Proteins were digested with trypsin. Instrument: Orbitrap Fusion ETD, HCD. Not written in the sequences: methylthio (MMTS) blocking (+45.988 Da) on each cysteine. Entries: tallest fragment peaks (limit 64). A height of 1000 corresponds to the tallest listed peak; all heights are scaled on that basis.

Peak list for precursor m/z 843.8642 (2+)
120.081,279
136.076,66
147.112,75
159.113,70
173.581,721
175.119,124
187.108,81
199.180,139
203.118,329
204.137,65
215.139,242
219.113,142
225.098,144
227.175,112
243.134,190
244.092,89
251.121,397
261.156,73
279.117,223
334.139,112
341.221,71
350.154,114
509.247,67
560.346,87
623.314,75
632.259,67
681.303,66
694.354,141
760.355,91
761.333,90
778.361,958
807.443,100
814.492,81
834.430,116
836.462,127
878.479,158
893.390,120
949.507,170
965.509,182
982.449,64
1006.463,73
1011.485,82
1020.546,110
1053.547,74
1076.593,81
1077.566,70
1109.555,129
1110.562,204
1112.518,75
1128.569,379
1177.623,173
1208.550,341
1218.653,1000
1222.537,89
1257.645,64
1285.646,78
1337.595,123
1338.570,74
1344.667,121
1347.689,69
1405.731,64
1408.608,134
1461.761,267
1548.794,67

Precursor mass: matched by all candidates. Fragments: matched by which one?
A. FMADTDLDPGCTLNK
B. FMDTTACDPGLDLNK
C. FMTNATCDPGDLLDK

Candidate A, FMADTDLDPGCTLNK.

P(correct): 0.99
Peak labels: 778.361 = y7, 251.121 = a2, 120.081 = imm(F), 279.117 = b2, 1408.608 = y13, 1337.595 = y12, 893.390 = y8, 350.154 = b3, 760.355 = y7-H2O, 761.333 = y7-NH3, 1222.537 = y11, 147.112 = y1, 261.156 = y2, 1006.463 = y9, 681.303 = y6
Likely also present: IINEPTAAAIAYGLDR/2 at m/z 844.45, with 175.119 = y1, 227.175 = b2, 341.221 = b3, 623.314 = y5, 694.354 = y6, 949.507 = y9, 1020.546 = y10, 1218.653 = y12, 1347.689 = y13